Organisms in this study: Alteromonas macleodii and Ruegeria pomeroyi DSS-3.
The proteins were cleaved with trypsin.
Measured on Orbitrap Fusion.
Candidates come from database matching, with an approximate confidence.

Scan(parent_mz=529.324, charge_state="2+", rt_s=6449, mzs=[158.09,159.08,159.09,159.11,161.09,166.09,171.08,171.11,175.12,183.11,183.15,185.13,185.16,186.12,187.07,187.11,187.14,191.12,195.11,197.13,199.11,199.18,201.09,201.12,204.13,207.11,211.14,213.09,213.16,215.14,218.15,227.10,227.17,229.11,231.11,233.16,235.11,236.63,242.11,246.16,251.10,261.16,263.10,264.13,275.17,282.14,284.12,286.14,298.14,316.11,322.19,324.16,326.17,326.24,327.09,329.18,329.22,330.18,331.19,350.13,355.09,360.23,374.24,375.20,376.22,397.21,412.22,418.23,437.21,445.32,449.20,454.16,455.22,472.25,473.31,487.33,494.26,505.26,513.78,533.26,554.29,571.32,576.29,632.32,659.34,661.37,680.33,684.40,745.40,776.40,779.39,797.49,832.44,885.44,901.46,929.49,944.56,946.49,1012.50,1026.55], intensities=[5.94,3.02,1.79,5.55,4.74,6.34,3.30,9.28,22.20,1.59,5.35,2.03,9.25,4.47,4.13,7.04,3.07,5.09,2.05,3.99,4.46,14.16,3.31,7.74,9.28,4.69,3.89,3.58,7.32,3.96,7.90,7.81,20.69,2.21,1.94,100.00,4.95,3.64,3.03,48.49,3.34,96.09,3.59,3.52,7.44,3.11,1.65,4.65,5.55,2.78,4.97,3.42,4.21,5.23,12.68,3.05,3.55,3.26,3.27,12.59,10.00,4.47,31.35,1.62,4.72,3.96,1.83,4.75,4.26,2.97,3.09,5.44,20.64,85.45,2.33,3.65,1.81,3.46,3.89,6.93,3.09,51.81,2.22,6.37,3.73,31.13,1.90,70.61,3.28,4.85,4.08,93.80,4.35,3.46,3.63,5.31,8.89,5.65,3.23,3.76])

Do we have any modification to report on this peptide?
No reportable modification.

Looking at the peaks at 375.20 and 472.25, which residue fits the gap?
Measured gap 97.05 versus residue mass 97.05: a match to proline (P).

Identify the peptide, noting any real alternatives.
LFLLVPEAR
Estimated confidence: confident, 99%
Alternative assignments: none close

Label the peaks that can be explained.
ion	m/z
y1	175.12
y2	246.16
y3	375.20
y4	472.25
y4++	236.63
y5	571.32
y6	684.40
y7	797.49
y8	944.56
b2	261.16
b3	374.24
b4	487.33
y1-NH3	158.09
y4-NH3	455.22
y5-NH3	554.29
a2	233.16
int. LV-CO	185.16
int. VP	197.13
int. PE-CO	199.11
int. LL-CO	199.18
int. EA	201.09
int. LV	213.16
int. PE	227.10
int. LL	227.17
int. PEA	298.14
int. VPE	326.17
int. LLV	326.24
int. VPEA	397.21
int. FLLV	473.31
Looks chimeric with: VSFDLPPSLVDAEAK, 3+, precursor 529.95. Ions: b2 187.11, y2 218.15, y4 418.23, b4 449.20, y5 533.26, y6 632.32, b6 659.34, y7 745.40, y8 832.44, y9 929.49, y10 1026.55